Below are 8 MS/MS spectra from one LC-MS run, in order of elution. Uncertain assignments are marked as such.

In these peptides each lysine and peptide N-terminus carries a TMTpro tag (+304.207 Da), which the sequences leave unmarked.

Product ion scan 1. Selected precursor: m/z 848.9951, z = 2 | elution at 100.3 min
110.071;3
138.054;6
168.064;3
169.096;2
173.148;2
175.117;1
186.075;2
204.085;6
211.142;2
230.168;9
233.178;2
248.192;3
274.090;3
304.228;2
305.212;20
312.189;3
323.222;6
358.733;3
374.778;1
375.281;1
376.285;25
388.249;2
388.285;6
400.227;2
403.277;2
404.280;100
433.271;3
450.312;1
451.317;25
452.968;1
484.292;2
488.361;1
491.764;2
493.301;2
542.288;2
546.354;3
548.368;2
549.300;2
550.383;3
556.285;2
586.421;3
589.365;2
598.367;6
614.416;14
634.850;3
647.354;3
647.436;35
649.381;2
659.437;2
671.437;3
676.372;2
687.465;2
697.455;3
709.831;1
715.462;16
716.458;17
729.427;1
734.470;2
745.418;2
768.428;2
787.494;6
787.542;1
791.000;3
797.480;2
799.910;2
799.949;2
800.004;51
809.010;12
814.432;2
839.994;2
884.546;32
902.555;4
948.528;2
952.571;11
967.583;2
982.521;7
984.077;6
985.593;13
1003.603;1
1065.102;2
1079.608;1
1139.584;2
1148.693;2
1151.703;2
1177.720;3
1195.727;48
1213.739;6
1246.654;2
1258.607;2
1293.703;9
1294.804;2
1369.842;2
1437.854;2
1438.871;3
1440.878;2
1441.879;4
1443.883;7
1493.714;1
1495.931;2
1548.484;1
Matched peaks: b_1 (404.28); precursor-H3PO4++ (800.00); y_9-H3PO4 (1195.73); y_3 (647.44); y_6-H3PO4 (884.55); a_1 (376.29); y_1 (451.32); tag ion (305.21); y_4-H3PO4 (716.46); b_4 (715.46); b_3 (614.42); y_7-H3PO4 (985.59); b_7-H3PO4 (952.57); y_9 (1293.70); y_6 (982.52); y_9-H3PO4++ (598.37); y_5-H3PO4 (787.49); y_9++ (647.35); internal PIT (312.19); b_4-H2O (697.46); y_2 (550.38); a_3 (586.42); internal PI (211.14); internal PA (169.10); y_4 (814.43); y_6++ (491.76); y_7++ (542.29); b_9-H3PO4 (1148.69); a_4 (687.47); y_7-H3PO4++ (493.30); precursor-H2O++ (839.99)
Rank 1: VPITPAS[Phospho]PVK
Certainty: confident

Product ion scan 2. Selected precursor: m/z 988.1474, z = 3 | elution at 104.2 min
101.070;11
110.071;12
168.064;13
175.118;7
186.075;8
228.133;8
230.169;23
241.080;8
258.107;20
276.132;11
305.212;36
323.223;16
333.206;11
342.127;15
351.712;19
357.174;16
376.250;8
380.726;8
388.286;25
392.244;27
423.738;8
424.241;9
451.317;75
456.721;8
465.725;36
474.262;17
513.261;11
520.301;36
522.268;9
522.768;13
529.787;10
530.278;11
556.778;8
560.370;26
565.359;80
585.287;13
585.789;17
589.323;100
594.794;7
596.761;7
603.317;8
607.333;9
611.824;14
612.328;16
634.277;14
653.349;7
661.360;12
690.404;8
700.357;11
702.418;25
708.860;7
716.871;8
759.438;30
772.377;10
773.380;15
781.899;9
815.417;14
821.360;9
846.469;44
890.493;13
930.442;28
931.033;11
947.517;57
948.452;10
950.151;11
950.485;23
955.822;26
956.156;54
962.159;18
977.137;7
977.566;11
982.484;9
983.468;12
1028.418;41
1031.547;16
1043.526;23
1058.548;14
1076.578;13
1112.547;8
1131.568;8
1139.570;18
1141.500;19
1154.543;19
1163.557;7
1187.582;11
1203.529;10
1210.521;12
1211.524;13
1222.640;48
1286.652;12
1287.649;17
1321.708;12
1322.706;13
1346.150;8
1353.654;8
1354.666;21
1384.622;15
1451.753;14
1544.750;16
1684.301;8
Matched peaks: b_3-H3PO4 (589.32); y_2 (565.36); y_1 (451.32); y_6 (947.52); y_8 (1222.64); y_5 (846.47); b_6 (1028.42); tag ion (305.21); b_2 (520.30); y_4 (759.44); b_6-H3PO4 (930.44); b_1 (392.24); y_3 (702.42); b_7-H3PO4 (1043.53); internal QE (258.11); y_3++ (351.71); b_7 (1141.50); y_6++ (474.26); b_10-H3PO4 iso1 (1287.65); y_8++ iso1 (612.33); internal VQE (357.17); b_10 (1384.62); internal PED (342.13); y_7-NH3 (1058.55); y_8++ (611.82); b_5-H3PO4 (815.42); b_8-H2O iso1 (1211.52); y_9 iso1 (1322.71); b_10-H3PO4 (1286.65); y_9 (1321.71); y_9++ (661.36); imm(H) (110.07); b_8-H2O (1210.52); imm(Q) (101.07); b_9-H3PO4 (1187.58); internal FQ (276.13); y_5++ iso1 (424.24); y_10-H2O++ (716.87); y_5++ (423.74); internal VQ (228.13); y_8-NH3++ (603.32)
Rank 1: SQS[Phospho]PEDLSGVQEVFQTSGHNK
Certainty: leaning

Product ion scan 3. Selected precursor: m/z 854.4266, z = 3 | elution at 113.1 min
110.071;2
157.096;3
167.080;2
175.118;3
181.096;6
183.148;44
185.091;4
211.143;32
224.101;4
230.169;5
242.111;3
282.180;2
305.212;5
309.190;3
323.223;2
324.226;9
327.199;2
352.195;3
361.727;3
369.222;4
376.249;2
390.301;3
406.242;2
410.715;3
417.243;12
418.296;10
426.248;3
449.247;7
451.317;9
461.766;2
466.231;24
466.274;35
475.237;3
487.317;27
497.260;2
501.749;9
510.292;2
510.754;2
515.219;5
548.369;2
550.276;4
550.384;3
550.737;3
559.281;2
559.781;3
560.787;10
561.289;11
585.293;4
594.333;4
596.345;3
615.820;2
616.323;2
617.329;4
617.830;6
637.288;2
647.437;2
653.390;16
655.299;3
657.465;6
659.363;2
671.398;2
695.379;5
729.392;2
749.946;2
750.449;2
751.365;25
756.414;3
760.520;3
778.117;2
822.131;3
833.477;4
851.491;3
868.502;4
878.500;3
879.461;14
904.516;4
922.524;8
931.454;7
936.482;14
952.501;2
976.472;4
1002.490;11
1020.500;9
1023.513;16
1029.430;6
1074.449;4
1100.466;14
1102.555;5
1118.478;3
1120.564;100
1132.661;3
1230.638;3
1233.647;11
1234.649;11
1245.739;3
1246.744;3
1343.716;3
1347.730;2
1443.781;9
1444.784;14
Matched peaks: y_11 (1120.56); internal PI-CO (183.15); y_4 (466.27); internal PI (211.14); b_2-H3PO4 (487.32); b_4-H3PO4 (751.37); y_10 (1023.51); b_7-H2O (1100.47); y_14 iso1 (1444.78); y_8 (879.46); y_9 (936.48); y_12 iso1 (1234.65); y_11++ iso1 (561.29); y_12 (1233.65); y_11++ (560.79); b_1 (418.30); b_7-H3PO4 (1020.50); internal PIL (324.23); y_14 (1443.78); y_4-NH3 (449.25); y_18-H2O++ (931.45); b_6-H2O (1029.43); y_12++ iso1 (617.83); y_11-H2O (1102.56); y_6 (695.38); tag ion (305.21); y_12++ (617.33); internal PSG-H2O (224.10); internal PS (185.09); y_3 (369.22); y_5 (594.33); b_2 (585.29); b_10-H3PO4 (1343.72); a_1 (390.30); y_1 (175.12); b_9-H3PO4 (1230.64); b_7 (1118.48); y_3-NH3 (352.20); internal PS-CO (157.10); internal PSG (242.11); internal API (282.18); internal PS-H2O (167.08)
Rank 1: LS[Phospho]PS[Phospho]PTAPILPSGPSTQPPPR
Certainty: confident

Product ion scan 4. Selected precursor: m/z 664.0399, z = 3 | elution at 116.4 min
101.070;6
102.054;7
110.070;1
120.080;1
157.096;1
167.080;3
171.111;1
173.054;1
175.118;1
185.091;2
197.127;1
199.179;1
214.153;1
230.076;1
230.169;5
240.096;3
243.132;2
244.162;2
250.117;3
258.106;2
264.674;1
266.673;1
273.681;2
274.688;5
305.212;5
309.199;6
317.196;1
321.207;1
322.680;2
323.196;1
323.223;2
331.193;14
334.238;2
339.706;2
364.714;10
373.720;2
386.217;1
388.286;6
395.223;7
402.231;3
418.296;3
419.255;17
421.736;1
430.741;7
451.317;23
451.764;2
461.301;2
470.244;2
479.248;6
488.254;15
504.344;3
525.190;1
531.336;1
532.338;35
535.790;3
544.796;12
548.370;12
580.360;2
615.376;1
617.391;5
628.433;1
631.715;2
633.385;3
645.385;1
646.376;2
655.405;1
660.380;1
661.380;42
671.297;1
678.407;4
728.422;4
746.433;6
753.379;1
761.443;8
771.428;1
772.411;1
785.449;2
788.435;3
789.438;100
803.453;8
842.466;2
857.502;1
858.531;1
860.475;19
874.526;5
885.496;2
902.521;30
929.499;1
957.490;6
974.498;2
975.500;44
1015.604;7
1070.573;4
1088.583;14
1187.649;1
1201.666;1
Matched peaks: b_4 (789.44); y_7 (975.50); b_3 (661.38); b_2 (532.34); b_5 (902.52); y_1 (451.32); y_6-H2O (860.48); b_1 (419.26); y_7++ (488.25); y_8 (1088.58); y_2 (548.37); y_8++ (544.80); y_5-H2O (803.45); a_4 (761.44); imm(E) (102.05); y_6-H2O++ (430.74); b_6 (1015.60); y_7-H2O (957.49); y_4-H2O (746.43); imm(Q) (101.07); y_3-H2O++ (309.20); y_7-H2O++ (479.25); a_5 (874.53); y_2++ (274.69); tag ion (305.21); y_3-H2O (617.39); y_8-H2O (1070.57); internal SP-H2O (167.08); internal EQ-H2O (240.10); y_5-H2O++ (402.23); y_8-H2O++ (535.79); a_3 (633.39); a_2 (504.34); internal EQ (258.11); b_5-NH3 (885.50); internal LE (243.13); internal SP (185.09); y_4-H2O++ (373.72); internal SP-CO (157.10); b_4-NH3 (772.41); b_4-H2O (771.43); y_9 (1201.67)
Rank 1: NLEQILN[Ammonia-loss]GGESPK
Certainty: leaning

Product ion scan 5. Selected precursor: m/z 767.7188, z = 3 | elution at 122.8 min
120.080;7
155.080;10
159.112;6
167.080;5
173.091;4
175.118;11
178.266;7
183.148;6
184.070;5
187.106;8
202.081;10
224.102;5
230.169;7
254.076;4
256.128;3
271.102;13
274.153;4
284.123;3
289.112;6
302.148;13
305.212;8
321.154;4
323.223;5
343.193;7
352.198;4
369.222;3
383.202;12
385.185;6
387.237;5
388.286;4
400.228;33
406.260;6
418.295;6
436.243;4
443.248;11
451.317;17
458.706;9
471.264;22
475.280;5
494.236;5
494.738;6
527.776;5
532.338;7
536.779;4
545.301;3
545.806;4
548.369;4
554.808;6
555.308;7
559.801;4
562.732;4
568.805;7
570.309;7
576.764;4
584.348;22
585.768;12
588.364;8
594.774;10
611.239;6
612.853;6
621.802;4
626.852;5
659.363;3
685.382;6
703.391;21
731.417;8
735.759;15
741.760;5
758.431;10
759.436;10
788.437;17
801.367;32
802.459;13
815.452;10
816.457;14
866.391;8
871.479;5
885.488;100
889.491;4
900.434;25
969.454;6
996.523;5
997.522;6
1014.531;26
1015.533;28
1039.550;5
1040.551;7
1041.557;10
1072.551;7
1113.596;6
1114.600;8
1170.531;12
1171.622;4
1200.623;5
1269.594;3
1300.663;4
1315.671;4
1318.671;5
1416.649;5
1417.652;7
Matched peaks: y_9 (885.49); y_4 (400.23); b_4 (801.37); y_10 iso1 (1015.53); y_10 (1014.53); b_5 (900.43); y_5 (471.26); y_6 (584.35); b_4-H3PO4 (703.39); y_8 (788.44); b_5-H3PO4 (802.46); internal PGF (302.15); internal SNS-H2O (271.10); y_4-NH3 (383.20); b_8-H2O (1170.53); y_9++ (443.25); y_1 (175.12); internal SN (202.08); internal PG (155.08); y_11 iso1 (1114.60); y_7 (731.42); tag ion (305.21); b_3-H3PO4 (588.36); internal VS (187.11); imm(F) (120.08); b_10 iso1 (1417.65); b_6-H2O (969.45); y_11 (1113.60); b_1 (406.26); internal SNS (289.11); y_10-H2O iso1 (997.52); internal VS-CO (159.11); b_2-H3PO4 (475.28); y_10-H2O (996.52); b_10-H3PO4 (1318.67); internal SN-H2O (184.07); y_12 (1200.62); b_10 (1416.65); b_6-H3PO4 (889.49); internal EPG (284.12); b_9-H2O (1269.59)
Rank 1: TS[Phospho]LDVSNSVEPGFLAPGAR
Certainty: confident

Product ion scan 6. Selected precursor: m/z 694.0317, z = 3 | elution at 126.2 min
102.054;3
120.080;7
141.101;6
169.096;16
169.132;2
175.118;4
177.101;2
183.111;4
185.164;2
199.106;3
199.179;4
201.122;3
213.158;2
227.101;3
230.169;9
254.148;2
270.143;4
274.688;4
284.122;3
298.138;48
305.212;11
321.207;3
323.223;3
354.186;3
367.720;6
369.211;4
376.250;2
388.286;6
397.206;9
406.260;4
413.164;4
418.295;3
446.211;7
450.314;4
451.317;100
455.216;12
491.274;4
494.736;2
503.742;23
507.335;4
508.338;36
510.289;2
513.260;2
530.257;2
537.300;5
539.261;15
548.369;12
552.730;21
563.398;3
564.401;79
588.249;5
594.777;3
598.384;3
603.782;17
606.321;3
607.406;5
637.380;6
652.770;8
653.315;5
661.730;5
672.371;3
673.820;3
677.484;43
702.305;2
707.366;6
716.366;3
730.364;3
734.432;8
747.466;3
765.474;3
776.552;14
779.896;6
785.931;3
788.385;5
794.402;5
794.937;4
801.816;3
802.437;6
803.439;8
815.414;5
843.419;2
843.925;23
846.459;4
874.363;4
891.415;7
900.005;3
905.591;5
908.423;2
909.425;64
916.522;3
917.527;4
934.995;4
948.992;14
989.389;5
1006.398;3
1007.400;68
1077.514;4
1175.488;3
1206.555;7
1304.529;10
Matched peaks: y_1 (451.32); y_2 (564.40); b_6 (1007.40); b_6-H3PO4 (909.43); internal PAE (298.14); y_3 (677.48); internal PA (169.10); y_4 (776.55); tag ion (305.21); b_9 (1304.53); internal PAEV (397.21); b_9-H3PO4 (1206.56); internal PA-CO (141.10); b_4-H3PO4 (707.37); b_6-H2O (989.39); b_5-H3PO4 (794.40); y_5 (905.59); b_2 (537.30); b_5-H2O (874.36); internal DPAE (413.16); b_1 (406.26); b_8-H3PO4 (1077.51); b_3-H3PO4 (606.32); imm(E) (102.05); b_8 (1175.49); internal DPA (284.12); internal VL (213.16); internal VL-CO (185.16); internal PAEVL (510.29)
Rank 1: TMS[Phospho]TSDPAEVLIK
Certainty: leaning
Close rivals: TMST[Phospho]SDPAEVLIK [doubtful]
Positional isomers that this scan does not fully resolve.

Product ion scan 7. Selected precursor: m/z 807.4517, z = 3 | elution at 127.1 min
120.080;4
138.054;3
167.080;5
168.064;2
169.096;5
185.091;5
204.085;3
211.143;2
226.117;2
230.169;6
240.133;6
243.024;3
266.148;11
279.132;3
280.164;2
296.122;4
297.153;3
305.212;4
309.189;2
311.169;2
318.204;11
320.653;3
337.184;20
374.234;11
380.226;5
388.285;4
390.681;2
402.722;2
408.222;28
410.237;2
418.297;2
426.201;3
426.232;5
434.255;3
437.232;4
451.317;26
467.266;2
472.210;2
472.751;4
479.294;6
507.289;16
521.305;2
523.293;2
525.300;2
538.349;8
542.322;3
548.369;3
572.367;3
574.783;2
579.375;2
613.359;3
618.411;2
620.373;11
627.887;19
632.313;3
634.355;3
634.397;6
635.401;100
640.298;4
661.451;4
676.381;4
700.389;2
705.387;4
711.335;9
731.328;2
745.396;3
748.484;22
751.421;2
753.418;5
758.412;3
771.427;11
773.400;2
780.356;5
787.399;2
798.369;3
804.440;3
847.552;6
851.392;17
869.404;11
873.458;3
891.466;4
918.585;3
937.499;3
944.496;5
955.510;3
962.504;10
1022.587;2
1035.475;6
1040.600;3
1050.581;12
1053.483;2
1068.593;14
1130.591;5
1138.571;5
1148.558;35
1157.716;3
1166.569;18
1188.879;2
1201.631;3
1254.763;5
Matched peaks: y_3 (635.40); b_9-H2O (1148.56); internal PPAAA (408.22); y_1 (451.32); y_4 (748.48); internal PPAA (337.18); y_10++ (627.89); b_9 (1166.57); b_6-H2O (851.39); internal PPAAAV (507.29); b_9-H3PO4 (1068.59); b_6 (869.40); y_3++ (318.20); b_6-H3PO4 (771.43); internal PPA (266.15); b_4 (711.34); y_2 (538.35); y_5 (847.55); internal PAA (240.13); b_8-H2O (1035.48); internal PS-H2O (167.08); a_9 (1138.57); y_10 (1254.76); internal PA (169.10); internal PS (185.09); b_5-H2O (780.36); b_3 (640.30); tag ion (305.21); y_9 (1157.72); y_6 (918.59); b_8-H3PO4 (955.51); b_4-H3PO4 (613.36); b_5 (798.37); b_3-H3PO4 (542.32); b_1 (472.21); internal PAAA (311.17); internal PAAAV (410.24); b_5-H3PO4 (700.39); b_8 (1053.48); internal LP (211.14)
Rank 1: S[Phospho]PAASAPSLPPAAAVLPSK
Certainty: confident

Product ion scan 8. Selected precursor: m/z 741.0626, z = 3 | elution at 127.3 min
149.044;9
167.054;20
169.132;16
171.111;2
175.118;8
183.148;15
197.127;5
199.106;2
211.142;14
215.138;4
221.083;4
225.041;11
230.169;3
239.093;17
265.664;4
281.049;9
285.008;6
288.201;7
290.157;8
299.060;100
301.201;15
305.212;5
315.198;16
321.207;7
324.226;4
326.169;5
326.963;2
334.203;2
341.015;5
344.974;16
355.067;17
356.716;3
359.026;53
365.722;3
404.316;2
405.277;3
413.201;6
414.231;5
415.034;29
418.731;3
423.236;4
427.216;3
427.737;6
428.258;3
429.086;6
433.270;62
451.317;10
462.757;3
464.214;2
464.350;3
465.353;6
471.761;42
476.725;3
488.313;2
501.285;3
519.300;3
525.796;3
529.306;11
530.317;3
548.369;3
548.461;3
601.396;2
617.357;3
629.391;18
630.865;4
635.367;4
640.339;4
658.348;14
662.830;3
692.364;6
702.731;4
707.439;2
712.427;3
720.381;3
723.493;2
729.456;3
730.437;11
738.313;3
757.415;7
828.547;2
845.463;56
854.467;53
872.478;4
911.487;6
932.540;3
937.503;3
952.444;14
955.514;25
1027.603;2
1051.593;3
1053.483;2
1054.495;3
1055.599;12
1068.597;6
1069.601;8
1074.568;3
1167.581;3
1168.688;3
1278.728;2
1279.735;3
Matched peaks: b_1 (433.27); b_5 (845.46); y_8-H3PO4 (854.47); y_9-H3PO4 (955.51); b_3 (629.39); y_8 (952.44); y_6-H3PO4 (658.35); b_7 (1055.60); b_4 (730.44); y_5-H3PO4 (529.31); y_10-H3PO4 iso1 (1069.60); y_1 (175.12); y_2 (288.20); y_7-H3PO4 (757.42); y_10-H3PO4 (1068.60); y_8-H3PO4++ (427.74); internal PVTD (413.20); tag ion (305.21); internal DPL (326.17); y_11++ (640.34); internal PLL (324.23); y_8++ (476.73); b_8 (1168.69); y_12-H3PO4 iso1 (1279.74); internal TDPL (427.22); b_4-H2O (712.43); y_9 iso1 (1054.50); a_1 (405.28); y_4-H3PO4 (428.26); b_2 (530.32); y_6-H2O (738.31); y_12-H3PO4 (1278.73); a_3 (601.40); a_7 (1027.60); y_9 (1053.48)
Rank 1: QPVTDPLLTPVETAS[Phospho]IR
Certainty: fairly confident
Close rivals: QPVTDPLLTPVET[Phospho]ASIR [doubtful]
Positional isomers that this scan does not fully resolve.

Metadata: Conditions of this sample: fraction: 7. The proteins had been digested by trypsin. The technique used to fragment the peptides was HCD.